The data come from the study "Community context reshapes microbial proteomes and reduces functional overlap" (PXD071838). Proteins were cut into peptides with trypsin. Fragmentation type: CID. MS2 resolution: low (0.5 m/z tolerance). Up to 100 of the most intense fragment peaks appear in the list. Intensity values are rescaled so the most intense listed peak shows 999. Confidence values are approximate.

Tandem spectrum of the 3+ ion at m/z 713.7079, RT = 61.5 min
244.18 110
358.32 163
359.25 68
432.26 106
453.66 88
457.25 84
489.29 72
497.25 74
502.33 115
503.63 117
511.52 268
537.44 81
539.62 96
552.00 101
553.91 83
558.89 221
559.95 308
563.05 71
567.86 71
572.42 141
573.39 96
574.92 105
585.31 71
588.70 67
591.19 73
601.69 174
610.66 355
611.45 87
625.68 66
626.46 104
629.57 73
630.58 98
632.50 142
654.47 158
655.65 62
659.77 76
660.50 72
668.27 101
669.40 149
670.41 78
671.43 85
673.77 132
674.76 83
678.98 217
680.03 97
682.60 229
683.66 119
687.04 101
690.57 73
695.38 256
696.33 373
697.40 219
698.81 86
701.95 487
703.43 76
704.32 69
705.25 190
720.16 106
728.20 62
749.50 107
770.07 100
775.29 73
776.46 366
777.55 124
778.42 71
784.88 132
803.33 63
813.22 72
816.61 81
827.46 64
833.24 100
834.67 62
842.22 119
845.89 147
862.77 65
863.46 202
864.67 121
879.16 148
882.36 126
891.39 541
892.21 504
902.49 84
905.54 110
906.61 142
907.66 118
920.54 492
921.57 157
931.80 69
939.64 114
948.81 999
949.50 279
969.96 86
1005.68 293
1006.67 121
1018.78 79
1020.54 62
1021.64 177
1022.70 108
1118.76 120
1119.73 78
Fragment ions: 244.18 = y2, 358.32 = y3, 432.26 = y8^2, 457.25 = y4, 511.52 = y10^2, 559.95 = b10^2, 567.86 = y11^2, 572.42 = y5, 610.66 = b11^2, 682.60 = b13^2, 701.95 = b14-18^2, 749.50 = a7, 776.46 = y7, 842.22 = b16^2, 863.46 = y8, 891.39 = b17^2, 902.49 = y9-18, 906.61 = b8, 920.54 = y9, 921.57 = y9+i, 948.81 = b18^2, 1005.68 = b9, 1006.67 = b9+i, 1020.54 = y19^2, 1021.64 = y10, 1022.70 = y10+i, 1118.76 = b10, 1119.73 = b10+i
Ranked matches: {"VQHLIDAEVITGSGFDVNPK": "99%"}
Molecular formula: C95H151N25O31
Mass error: +0.5 ppm
Matched intensity: 44%
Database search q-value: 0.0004
Order not shown by the fragments: Q2-E8, G14-F15, P19-K20